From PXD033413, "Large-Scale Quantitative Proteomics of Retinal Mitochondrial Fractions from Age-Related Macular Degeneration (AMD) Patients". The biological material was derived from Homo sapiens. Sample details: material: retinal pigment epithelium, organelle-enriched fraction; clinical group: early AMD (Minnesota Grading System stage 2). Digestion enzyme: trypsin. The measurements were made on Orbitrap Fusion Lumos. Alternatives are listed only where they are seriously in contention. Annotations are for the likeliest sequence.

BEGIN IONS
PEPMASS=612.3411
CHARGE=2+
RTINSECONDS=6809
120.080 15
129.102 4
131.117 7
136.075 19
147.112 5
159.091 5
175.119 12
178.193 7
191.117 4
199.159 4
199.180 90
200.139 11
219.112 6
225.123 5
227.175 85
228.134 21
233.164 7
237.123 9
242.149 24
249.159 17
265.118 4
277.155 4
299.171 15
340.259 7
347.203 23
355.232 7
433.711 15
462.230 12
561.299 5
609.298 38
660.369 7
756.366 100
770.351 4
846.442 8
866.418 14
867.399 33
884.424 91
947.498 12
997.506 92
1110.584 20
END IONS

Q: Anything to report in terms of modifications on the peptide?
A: The answer is no.

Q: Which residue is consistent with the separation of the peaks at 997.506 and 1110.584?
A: The gap amounts to 113.078; the matching residue is leucine or isoleucine (L/I) at residue mass 113.084.

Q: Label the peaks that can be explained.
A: 175.119: y1; 347.203: y3; 462.230: y4; 609.298: y5; 756.366: y6; 884.424: y7; 997.506: y8; 1110.584: y9; 227.175: b2; 340.259: b3; 866.418: y7-H2O; 867.399: y7-NH3; 433.711: y7-H2O 2+; 199.180: a2; 242.149: int. IQ; 355.232: int. LIQ; 120.080: imm. F

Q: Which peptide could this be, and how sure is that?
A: ILIQFFDTAR
Certainty: 99%

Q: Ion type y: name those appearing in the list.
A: y1, y3, y4, y5, y6, y7, y8 and y9.

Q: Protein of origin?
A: Solute carrier family 35 member B1 (SLC35B1, P78383), residues 69 to 78.

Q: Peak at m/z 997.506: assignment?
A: The identity of the m/z 997.506 peak is y8: the last 8 residues (IQFFDTAR), charge 1+.

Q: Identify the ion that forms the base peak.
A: The annotation at m/z 756.366 is y6, which stands for the last 6 residues (FFDTAR), charge 1+.